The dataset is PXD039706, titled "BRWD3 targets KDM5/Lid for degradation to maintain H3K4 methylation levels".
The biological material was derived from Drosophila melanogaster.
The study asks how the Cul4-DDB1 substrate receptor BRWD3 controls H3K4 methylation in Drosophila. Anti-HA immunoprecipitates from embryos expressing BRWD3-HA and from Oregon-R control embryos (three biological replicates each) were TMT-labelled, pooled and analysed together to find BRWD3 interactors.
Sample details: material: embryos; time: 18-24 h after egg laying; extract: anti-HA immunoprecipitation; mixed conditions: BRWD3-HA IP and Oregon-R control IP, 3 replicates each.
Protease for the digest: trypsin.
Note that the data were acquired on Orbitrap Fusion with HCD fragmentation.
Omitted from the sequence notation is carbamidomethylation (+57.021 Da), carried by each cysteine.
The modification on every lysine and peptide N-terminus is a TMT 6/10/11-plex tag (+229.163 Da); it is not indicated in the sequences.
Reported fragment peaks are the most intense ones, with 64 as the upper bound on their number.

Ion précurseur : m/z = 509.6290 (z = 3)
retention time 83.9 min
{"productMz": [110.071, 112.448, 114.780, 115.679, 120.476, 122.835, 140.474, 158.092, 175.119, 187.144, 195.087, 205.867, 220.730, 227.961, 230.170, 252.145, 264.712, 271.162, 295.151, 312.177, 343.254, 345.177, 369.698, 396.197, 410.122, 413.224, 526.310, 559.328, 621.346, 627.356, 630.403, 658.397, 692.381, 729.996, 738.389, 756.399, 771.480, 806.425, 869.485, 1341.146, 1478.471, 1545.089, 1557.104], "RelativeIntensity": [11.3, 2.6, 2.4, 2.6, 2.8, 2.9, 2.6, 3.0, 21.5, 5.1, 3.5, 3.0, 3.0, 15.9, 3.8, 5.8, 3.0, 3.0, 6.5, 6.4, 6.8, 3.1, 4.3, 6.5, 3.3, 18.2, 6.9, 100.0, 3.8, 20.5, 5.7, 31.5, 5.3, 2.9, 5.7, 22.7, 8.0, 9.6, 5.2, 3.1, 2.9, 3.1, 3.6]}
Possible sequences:
- ITDVLETITHR (0.99)
Mods: only the fixed ones; Theoretical neutral mass: 1525.8667 Da; Bonds covered: 9 of 10; Protein match: Zinc finger protein indra (indra, Q8IRH5); Residues: 43-53; Organism: Drosophila melanogaster; Observed mass: 1525.865 Da; Residues the ladder does not order: T2-D3
Fragment assignments: 110.071 = immonium H, 158.092 = y1-NH3, 175.119 = y1, 230.170 = cleaved tag, 295.151 = y2-NH3, 312.177 = y2, 343.254 = b1, 369.698 = y6-H2O²⁺, 396.197 = y3-NH3, 413.224 = y3, 526.310 = y4, 559.328 = b3, 627.356 = y5, 630.403 = a4, 658.397 = b4, 738.389 = y6-H2O, 756.399 = y6, 771.480 = b5, 869.485 = y7